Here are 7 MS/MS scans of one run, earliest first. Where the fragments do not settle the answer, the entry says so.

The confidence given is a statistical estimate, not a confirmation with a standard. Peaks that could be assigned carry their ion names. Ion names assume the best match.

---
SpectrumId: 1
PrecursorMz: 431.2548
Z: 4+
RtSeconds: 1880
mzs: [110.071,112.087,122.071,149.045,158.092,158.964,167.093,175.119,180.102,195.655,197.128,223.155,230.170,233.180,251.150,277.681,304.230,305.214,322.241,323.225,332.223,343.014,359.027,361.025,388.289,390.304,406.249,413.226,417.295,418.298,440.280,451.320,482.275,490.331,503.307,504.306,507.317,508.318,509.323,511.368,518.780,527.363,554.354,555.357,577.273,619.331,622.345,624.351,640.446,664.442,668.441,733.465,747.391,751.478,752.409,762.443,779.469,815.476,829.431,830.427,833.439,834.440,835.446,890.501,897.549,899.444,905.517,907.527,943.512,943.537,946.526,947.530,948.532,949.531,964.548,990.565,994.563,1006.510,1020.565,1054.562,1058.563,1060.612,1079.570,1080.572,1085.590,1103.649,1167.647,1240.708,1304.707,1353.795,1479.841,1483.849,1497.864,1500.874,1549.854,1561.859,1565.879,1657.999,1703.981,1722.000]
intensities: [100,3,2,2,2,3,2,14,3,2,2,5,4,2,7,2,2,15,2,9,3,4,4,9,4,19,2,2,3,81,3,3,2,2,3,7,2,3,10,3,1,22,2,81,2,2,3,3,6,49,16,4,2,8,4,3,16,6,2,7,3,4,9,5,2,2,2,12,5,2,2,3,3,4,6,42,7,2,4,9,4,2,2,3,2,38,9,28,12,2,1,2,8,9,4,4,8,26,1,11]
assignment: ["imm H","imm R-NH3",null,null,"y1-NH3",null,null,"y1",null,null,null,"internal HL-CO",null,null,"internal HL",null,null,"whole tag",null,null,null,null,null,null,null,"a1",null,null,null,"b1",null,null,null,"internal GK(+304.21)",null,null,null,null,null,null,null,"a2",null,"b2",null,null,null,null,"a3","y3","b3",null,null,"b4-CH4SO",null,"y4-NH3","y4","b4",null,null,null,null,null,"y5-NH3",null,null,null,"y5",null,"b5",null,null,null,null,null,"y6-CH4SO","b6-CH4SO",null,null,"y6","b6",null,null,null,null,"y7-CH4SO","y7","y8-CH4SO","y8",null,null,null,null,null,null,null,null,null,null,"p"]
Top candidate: (+304.21)-IHLM(+15.99)QN(+0.98)GK(+304.21)R
Assignment confidence: 0.99
PTMs: a TMTpro tag on the N-terminus, oxidation on M4, deamidation on N6 and a TMTpro tag on K8
Precursor mass error: -0.2 ppm

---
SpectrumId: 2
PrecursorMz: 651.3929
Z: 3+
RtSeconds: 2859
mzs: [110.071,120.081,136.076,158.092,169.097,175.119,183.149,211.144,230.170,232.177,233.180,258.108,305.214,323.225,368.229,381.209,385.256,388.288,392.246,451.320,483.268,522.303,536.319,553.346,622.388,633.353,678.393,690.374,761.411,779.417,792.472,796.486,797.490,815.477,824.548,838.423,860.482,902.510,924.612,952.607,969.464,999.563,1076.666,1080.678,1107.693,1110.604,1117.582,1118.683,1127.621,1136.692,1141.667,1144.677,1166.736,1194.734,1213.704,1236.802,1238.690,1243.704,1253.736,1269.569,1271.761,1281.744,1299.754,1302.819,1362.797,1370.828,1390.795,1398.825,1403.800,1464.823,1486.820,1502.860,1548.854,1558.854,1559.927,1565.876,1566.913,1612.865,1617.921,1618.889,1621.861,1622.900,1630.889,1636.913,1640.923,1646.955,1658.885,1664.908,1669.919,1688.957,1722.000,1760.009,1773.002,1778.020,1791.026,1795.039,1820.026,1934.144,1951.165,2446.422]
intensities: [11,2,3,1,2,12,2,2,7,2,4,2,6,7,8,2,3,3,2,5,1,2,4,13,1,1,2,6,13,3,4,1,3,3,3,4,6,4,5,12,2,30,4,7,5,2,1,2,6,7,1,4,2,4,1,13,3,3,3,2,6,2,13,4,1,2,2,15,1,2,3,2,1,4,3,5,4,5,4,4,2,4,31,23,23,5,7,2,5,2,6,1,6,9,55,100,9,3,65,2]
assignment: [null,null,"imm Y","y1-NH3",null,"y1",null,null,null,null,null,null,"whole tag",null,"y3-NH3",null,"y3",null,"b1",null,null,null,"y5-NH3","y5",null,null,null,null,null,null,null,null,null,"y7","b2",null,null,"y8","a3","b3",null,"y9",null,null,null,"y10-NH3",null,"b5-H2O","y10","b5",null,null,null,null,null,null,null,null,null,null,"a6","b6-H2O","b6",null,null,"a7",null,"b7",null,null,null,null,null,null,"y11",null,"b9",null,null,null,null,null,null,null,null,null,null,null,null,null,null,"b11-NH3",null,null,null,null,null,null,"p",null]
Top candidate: (+304.21)-SK(+304.21)QPSYVPAPLR via the M+1 peak
Assignment confidence: 0.99
PTMs: a TMTpro tag on the N-terminus and a TMTpro tag on K2

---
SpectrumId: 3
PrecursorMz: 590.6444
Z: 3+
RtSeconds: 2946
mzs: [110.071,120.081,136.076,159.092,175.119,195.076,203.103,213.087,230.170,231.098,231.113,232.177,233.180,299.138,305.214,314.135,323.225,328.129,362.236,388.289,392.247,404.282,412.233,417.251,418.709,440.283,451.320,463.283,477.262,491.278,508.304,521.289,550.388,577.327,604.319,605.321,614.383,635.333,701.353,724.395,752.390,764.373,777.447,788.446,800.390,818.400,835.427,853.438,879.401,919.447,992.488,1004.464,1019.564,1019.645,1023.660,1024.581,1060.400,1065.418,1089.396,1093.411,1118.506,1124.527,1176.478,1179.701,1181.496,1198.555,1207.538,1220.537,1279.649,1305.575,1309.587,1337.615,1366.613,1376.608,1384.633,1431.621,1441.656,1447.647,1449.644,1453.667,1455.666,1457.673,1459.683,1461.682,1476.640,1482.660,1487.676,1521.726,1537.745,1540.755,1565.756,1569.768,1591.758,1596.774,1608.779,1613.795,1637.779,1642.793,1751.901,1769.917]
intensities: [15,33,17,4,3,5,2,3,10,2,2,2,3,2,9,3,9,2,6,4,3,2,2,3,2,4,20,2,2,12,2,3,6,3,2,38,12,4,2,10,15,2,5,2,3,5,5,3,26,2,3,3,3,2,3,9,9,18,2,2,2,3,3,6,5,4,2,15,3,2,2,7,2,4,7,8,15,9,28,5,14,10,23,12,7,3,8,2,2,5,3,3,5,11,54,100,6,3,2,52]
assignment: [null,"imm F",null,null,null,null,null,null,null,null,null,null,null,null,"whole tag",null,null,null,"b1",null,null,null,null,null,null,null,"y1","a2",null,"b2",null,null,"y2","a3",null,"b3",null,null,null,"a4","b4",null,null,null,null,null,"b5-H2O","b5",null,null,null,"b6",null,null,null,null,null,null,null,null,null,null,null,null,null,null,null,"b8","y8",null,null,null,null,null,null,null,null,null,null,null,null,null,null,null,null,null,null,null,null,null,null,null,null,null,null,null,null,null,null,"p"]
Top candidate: (+304.21)-GENFTETDVK(+304.21) plus a sodium ion in place of a proton (+21.982 Da), site not determined
Assignment confidence: 0.90
Taxon: Rattus norvegicus

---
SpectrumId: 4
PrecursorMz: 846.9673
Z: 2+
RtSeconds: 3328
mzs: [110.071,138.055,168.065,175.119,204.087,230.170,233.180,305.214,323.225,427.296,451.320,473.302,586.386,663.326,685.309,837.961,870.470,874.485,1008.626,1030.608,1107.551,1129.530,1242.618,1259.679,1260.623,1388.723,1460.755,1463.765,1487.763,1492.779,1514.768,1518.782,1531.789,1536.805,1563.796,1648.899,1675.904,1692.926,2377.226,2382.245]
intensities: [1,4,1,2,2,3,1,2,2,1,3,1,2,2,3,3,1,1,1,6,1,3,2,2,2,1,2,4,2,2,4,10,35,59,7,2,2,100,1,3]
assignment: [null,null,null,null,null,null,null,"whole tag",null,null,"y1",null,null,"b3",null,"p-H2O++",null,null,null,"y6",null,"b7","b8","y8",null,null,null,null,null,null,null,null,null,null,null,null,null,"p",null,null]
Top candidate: (+304.21)-ENDTLTEIK(+304.21) and a sodium ion in place of a proton (+21.982 Da), position not fixed by the fragments
Assignment confidence: 0.40

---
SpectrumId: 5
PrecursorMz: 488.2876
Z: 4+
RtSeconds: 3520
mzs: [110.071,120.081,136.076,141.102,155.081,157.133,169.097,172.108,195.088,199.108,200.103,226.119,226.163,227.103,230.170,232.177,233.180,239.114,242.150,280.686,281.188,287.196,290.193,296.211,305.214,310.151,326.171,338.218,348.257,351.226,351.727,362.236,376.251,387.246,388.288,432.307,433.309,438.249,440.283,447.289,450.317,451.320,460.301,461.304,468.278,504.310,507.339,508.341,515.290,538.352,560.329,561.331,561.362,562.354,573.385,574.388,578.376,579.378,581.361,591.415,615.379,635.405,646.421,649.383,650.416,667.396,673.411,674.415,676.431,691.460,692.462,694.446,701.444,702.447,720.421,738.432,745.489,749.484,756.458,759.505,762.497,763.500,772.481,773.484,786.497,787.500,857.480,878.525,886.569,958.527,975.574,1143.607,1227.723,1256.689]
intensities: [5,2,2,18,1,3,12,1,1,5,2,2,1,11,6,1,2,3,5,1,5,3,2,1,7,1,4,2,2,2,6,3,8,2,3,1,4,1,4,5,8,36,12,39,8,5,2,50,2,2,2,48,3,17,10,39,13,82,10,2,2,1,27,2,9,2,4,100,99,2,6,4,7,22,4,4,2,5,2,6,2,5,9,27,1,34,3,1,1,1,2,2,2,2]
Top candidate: no peptide assigned

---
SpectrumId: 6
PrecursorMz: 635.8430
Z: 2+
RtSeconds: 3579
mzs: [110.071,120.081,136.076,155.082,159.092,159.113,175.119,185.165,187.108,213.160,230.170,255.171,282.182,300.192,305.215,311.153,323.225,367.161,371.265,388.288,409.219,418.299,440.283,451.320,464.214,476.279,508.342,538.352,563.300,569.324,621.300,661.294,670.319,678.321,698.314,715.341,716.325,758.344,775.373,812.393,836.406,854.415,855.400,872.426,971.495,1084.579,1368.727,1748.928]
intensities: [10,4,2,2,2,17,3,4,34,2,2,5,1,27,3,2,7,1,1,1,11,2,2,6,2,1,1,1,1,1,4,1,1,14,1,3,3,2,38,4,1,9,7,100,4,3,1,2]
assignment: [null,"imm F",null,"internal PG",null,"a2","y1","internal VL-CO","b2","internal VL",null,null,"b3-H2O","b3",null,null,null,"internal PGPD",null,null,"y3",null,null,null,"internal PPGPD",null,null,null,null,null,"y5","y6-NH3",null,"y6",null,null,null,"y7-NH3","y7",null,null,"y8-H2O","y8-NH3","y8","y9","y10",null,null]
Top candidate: SVLVPPGPDSFR
Assignment confidence: 0.99
PTMs: none
Precursor mass error: -0.2 ppm

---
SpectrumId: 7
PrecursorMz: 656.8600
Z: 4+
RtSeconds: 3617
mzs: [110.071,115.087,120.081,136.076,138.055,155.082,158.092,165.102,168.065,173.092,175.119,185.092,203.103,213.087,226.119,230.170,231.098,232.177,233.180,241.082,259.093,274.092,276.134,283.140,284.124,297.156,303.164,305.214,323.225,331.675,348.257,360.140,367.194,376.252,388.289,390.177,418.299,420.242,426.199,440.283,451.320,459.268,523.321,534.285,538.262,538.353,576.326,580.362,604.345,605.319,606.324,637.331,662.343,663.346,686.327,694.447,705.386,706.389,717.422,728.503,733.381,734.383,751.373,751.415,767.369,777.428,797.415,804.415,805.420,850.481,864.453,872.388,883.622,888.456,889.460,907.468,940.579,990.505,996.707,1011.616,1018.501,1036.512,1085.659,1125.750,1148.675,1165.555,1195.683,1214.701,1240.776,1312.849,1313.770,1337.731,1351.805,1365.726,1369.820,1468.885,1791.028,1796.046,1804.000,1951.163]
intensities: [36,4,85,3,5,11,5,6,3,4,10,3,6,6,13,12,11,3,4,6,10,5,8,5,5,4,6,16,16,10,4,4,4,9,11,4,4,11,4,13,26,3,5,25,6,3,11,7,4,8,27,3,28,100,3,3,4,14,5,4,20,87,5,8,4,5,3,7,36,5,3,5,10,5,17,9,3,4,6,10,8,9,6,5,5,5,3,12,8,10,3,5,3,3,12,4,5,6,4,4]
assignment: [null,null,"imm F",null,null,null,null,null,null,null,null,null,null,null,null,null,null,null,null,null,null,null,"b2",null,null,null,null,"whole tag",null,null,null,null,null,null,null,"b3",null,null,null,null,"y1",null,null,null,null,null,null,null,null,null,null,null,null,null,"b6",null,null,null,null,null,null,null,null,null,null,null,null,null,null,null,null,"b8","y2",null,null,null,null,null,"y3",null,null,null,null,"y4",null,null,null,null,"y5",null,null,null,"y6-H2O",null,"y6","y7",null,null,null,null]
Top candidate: FQNPQAEGVNAVEDEIK(+304.21)K(+304.21)
Assignment confidence: 0.99
PTMs: a TMTpro tag on K17 and a TMTpro tag on K18
Precursor mass error: +0.2 ppm
Taxon: Rattus norvegicus

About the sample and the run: Source species: Rattus norvegicus. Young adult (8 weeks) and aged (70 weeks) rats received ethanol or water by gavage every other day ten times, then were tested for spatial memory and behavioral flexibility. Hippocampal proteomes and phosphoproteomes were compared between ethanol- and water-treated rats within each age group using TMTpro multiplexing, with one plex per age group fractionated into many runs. Sample details: material: hippocampus; time: young adult (8 weeks old at start); tmt mix: ethanol gavage and water gavage rats; fraction: 15. Digestion of the proteins employed trypsin. Note that the instrument was Q Exactive HF.